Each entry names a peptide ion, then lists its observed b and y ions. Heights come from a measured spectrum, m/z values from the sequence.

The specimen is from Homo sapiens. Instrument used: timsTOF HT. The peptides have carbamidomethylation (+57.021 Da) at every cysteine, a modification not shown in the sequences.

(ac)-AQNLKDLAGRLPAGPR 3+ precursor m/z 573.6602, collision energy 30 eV
739.4335 | 100 [y14++]
356.1565 | 98 [b3+]
412.2485 | 94 [y8++]
561.8226 | 84 [y11++]
625.8701 | 70 [y12++]
766.4683 | 67 [y7+]
682.4120 | 56 [y13++]
610.3671 | 52 [y6+]
611.8488 | 39 [b11++]
712.3624 | 35 [b6+]
504.3091 | 31 [y10++]
469.2405 | 27 [b4+]

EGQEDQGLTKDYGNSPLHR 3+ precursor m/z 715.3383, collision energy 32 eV
711.3126 | 100 [b13++]
390.7092 | 98 [y7++]
850.9212 | 87 [y15++]
644.3256 | 85 [y11++]
609.3467 | 84 [y5+]
780.4111 | 84 [y7+]
472.2408 | 73 [y8++]
729.3784 | 61 [y13++]
793.4077 | 58 [y14++]
593.8018 | 58 [y10++]
305.1770 | 55 [y5++]
700.8677 | 49 [y12++]
559.1995 | 45 [b5+]
723.3896 | 45 [y6+]
958.4113 | 45 [b9+]
1007.9825 | 45 [y18++]
979.4717 | 44 [y17++]
522.3147 | 43 [y4+]
915.4424 | 34 [y16++]
315.1299 | 29 [b3+]
943.4744 | 25 [y8+]
1058.5013 | 22 [y9+]

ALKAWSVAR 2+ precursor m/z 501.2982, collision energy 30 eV
689.3729 | 100 [y6+]
618.3358 | 19 [y5+]
313.2234 | 15 [b3+]
432.2565 | 15 [y4+]
817.4679 | 14 [y7+]
384.2605 | 10 [b4+]
930.5519 | 10 [y8+]

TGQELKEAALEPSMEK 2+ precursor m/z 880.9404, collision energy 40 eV
287.1350 | 100 [b3+]
591.2807 | 87 [y5+]
720.3232 | 72 [y6+]
1041.5575 | 70 [b10+]
975.4816 | 57 [y9+]
1170.6001 | 55 [b11+]
786.3992 | 43 [b7+]

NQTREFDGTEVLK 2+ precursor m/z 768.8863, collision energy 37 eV
359.2653 | 100 [y3+]
629.3002 | 46 [b5+]
260.1969 | 36 [y2+]
488.3079 | 31 [y4+]
1178.5072 | 24 [b10+]
1390.6598 | 24 [b12+]
761.4039 | 20 [y7+]
1049.4647 | 18 [b9+]
1277.5757 | 15 [b11+]

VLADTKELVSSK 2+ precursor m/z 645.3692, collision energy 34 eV
533.3293 | 100 [y5+]
321.1768 | 56 [y3+]
662.3719 | 54 [y6+]
790.4669 | 51 [y7+]
1077.5786 | 49 [y10+]
969.5615 | 48 [b9+]
399.2238 | 35 [b4+]
891.5146 | 33 [y8+]
1006.5415 | 26 [y9+]
870.4931 | 24 [b8+]
757.4091 | 20 [b7+]

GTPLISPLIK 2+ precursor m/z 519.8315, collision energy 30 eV
880.5866 | 100 [y8+]
557.3657 | 61 [y5+]
670.4498 | 46 [y6+]
470.3337 | 35 [y4+]
783.5339 | 26 [y7+]

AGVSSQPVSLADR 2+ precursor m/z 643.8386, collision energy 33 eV
757.4203 | 100 [y7+]
228.1343 | 62 [b3+]
726.3781 | 59 [b8+]
474.2671 | 59 [y4+]
972.5109 | 46 [y9+]
402.1983 | 45 [b5+]
315.1663 | 44 [b4+]
1059.5430 | 43 [y10+]
530.2569 | 35 [b6+]
885.4789 | 29 [y8+]
290.1459 | 27 [y2+]

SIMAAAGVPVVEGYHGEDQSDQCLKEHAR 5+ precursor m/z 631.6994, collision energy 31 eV
1227.5587 | 100 [y21++]
913.4672 | 73 [y7+]
753.4366 | 70 [y6+]
521.2665 | 65 [y8++]
602.2966 | 51 [b7+]
545.2752 | 49 [b6+]
897.4863 | 43 [b10+]
1015.4427 | 39 [y17++]
640.3525 | 31 [y5+]
1041.5259 | 26 [y8+]